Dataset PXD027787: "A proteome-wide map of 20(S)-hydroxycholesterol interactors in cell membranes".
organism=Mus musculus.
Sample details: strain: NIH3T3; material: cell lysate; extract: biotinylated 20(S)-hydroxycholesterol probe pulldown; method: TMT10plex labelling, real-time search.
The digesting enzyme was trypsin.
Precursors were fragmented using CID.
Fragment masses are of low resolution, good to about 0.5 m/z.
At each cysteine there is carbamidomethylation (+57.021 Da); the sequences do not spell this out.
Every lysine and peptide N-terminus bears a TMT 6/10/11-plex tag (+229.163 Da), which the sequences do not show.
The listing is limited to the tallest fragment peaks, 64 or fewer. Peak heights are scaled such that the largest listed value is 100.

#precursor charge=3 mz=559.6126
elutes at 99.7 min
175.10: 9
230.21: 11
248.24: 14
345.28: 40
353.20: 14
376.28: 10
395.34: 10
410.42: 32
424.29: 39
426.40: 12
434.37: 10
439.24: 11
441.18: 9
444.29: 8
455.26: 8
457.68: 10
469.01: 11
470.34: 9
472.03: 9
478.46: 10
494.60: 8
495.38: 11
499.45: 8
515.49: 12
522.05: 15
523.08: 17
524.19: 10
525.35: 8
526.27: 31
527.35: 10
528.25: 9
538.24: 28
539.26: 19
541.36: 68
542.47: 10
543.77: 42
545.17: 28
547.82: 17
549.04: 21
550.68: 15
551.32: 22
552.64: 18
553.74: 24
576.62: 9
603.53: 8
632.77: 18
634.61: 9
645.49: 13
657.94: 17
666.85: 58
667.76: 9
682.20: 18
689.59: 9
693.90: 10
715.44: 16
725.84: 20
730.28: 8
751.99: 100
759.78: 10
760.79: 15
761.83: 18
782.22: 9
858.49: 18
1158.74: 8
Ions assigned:
  175.10 y1 +R
  410.42 y6^2
  666.85 y10^2
  345.28 b1 +D
  858.49 b5
  494.60 b6^2 +E
  751.99 b10^2
  424.29 b2-18
  553.74 p-18^3
Likeliest peptide: DPTWEERFPDR (0.95)
Modified residues: only the fixed ones | Elemental formula: C72[13C]4H110N19[15N]O23 | Monoisotopic mass: 1675.8157 Da | Intensity explained: 29% | Backbone bonds with an ion: 4 of 10 | Protein match: All-trans-retinol 13,14-reductase (Retsat, Q64FW2) | Protein's organism: Mus musculus | Observed mass: 1675.816 Da